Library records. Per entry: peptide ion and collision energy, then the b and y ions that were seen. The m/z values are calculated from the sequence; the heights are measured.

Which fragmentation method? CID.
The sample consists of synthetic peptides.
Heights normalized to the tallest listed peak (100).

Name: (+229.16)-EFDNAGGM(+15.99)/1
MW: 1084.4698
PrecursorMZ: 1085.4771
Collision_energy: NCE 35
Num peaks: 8
359.213 6 b1
506.281 8 b2
621.308 100 b3
727.272 4 y7
735.351 23 b4
806.388 41 b5
863.410 23 b6
920.431 41 b7

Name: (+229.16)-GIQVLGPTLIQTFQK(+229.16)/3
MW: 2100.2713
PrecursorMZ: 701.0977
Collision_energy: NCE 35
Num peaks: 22
376.276 83 y1
440.758 15 y5^2
497.300 6 y6^2
504.334 100 y2
528.334 4 b3
553.842 6 y7^2
604.366 4 y8^2
627.403 17 b4
651.403 64 y3
652.892 26 y9^2
737.945 4 y11^2
740.487 34 b5
752.450 40 y4
797.508 17 b6
851.509 4 y13^2
880.509 36 y5
908.051 6 y14^2
993.593 17 y6
995.609 6 b8
1108.693 15 b9
1221.777 17 b10
1349.835 4 b11

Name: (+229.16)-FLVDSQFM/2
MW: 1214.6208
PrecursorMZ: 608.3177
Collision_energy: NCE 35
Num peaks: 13
297.127 37 y2
377.239 5 b1
425.185 5 y3
490.323 7 b2
512.217 9 y4
589.391 21 b3
627.244 9 y5
704.418 9 b4
726.313 5 y6
791.450 7 b5
839.397 5 y7
919.509 100 b6
1066.577 19 b7

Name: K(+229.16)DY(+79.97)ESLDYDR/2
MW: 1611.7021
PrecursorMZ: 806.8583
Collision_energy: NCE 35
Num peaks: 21
290.146 3 y2
453.209 80 y3
473.292 43 b2
523.244 1 b6^2
568.236 18 y4
570.716 1 y8^2
580.757 1 b7^2
662.289 2 b8^2
681.320 7 y5
716.322 5 b3
719.802 3 b9^2
768.352 31 y6
845.364 21 b4
897.395 3 y7
932.396 4 b5
1045.480 9 b6
1140.425 36 y8
1160.507 100 b7
1255.451 3 y9
1323.571 6 b8
1438.598 41 b9

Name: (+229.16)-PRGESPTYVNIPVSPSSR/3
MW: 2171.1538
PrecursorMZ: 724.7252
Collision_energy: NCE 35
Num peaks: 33
365.198 5 y7^2
446.236 4 y4
477.764 2 b7^2
478.762 1 y9^2
528.296 1 y10^2
533.268 6 y5
559.296 14 b8^2
608.830 15 b9^2
609.828 8 y11^2
632.336 6 y6
660.351 5 y12^2
665.851 100 b10^2
669.388 4 b4
708.878 8 y13^2
729.389 17 y7
752.394 1 y14^2
756.420 1 b5
770.920 1 b12^2
820.454 13 b13^2
842.473 5 y8
853.473 1 b6
863.970 3 b14^2
912.496 1 b15^2
954.521 3 b7
956.012 2 b16^2
956.516 8 y9
999.528 5 b17^2
1055.584 2 y10
1117.584 3 b8
1216.652 2 b9
1218.648 2 y11
1330.695 2 b10
1443.779 2 b11

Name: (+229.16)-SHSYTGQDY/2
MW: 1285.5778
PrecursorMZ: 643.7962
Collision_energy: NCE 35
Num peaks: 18
297.108 3 y2
317.202 1 b1
352.682 2 b4^2
403.206 5 b5^2
425.167 2 y3
431.716 6 b6^2
454.261 10 b2
482.188 8 y4
495.746 34 b7^2
541.293 9 b3
553.259 100 b8^2
583.236 10 y5
704.357 23 b4
746.299 3 y6
805.404 18 b5
833.331 3 y7
862.426 8 b6
990.484 6 b7

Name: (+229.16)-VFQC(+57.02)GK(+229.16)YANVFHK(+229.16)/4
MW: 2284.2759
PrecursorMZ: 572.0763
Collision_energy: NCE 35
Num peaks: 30
257.171 35 y2^2
329.239 4 b1
330.705 23 y3^2
376.276 54 y1
380.239 3 y4^2
437.261 4 y5^2
472.779 3 y6^2
476.307 6 b2
488.962 3 y8^3
507.970 3 y9^3
513.335 93 y2
554.311 6 y7^2
561.313 11 y10^3
589.841 43 b6^2
603.999 2 y11^3
604.366 9 b3
637.343 24 b12^3
653.022 7 y12^3
660.403 39 y3
671.373 27 b7^2
706.892 16 b8^2
732.940 2 y8^2
759.471 3 y4
761.451 2 y9^2
764.396 100 b4
813.447 95 b10^2
821.418 1 b5
841.466 2 y10^2
873.514 6 y5
886.982 58 b11^2

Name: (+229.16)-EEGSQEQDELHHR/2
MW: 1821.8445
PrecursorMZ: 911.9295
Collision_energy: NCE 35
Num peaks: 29
312.178 5 y2
359.213 11 b1
449.237 6 y3
488.255 17 b2
532.249 3 y8^2
545.277 8 b3
562.321 22 y4
596.279 1 y9^2
632.309 8 b4
668.305 4 y11^2
691.363 90 y5
732.827 3 y12^2
756.344 9 b11^2
760.367 12 b5
806.390 8 y6
824.874 15 b12^2
889.410 28 b6
934.449 14 y7
1017.469 8 b7
1063.492 10 y8
1132.496 100 b8
1191.550 4 y9
1261.538 25 b9
1278.582 4 y10
1335.604 24 y11
1374.622 20 b10
1464.646 10 y12
1511.681 15 b11
1648.740 18 b12

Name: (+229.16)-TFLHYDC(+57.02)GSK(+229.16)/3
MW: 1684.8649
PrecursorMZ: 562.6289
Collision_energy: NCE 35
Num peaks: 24
331.218 6 b1
340.684 11 y4^2
364.718 79 b4^2
376.276 23 y1
398.197 5 y5^2
446.250 24 b5^2
463.308 16 y2
478.286 9 b2
479.729 14 y6^2
503.763 100 b6^2
520.329 43 y3
548.258 18 y7^2
583.779 16 b7^2
591.370 53 b3
604.800 1 y8^2
612.289 11 b8^2
655.805 6 b9^2
678.334 2 y9^2
680.360 48 y4
728.429 44 b4
795.387 49 y5
891.493 2 b5
958.450 15 y6
1006.520 2 b6

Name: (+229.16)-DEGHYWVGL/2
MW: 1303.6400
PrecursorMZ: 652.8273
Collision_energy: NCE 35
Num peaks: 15
288.192 1 y3
334.664 9 b4^2
345.197 5 b1
416.211 32 y7^2
474.240 6 b2
480.732 2 y8^2
509.235 50 b6^2
531.261 12 b3
558.769 100 b7^2
587.280 31 b8^2
637.334 1 y5
668.320 15 b4
831.383 24 b5
960.457 2 y8
1017.463 5 b6

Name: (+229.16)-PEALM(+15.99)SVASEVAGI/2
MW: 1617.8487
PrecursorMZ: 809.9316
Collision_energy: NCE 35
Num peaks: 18
359.229 7 y4
456.266 5 b2
488.271 5 y5
527.303 7 b3
575.304 7 y6
640.387 9 b4
646.341 21 y7
745.409 100 y8
787.422 49 b5
832.441 5 y9
874.454 5 b6
973.523 40 b7
979.477 2 y10
1044.560 28 b8
1131.592 5 b9
1163.598 2 y12
1260.634 14 b10
1359.703 2 b11

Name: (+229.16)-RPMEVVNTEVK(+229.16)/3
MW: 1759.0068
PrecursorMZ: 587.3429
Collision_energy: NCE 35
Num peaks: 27
372.207 37 b4^2
376.276 57 y1
386.271 5 b1
421.741 20 b5^2
459.777 1 y6^2
471.276 41 b6^2
475.344 75 y2
483.324 2 b2
528.297 67 b7^2
573.832 17 y8^2
578.821 31 b8^2
604.387 35 y3
614.365 3 b3
639.352 4 y9^2
643.342 100 b9^2
687.879 5 y10^2
692.876 26 b10^2
705.434 32 y4
743.407 7 b4
819.477 27 y5
842.476 10 b5
918.546 7 y6
941.544 16 b6
1017.614 9 y7
1055.587 5 b7
1156.635 2 b8
1285.677 2 b9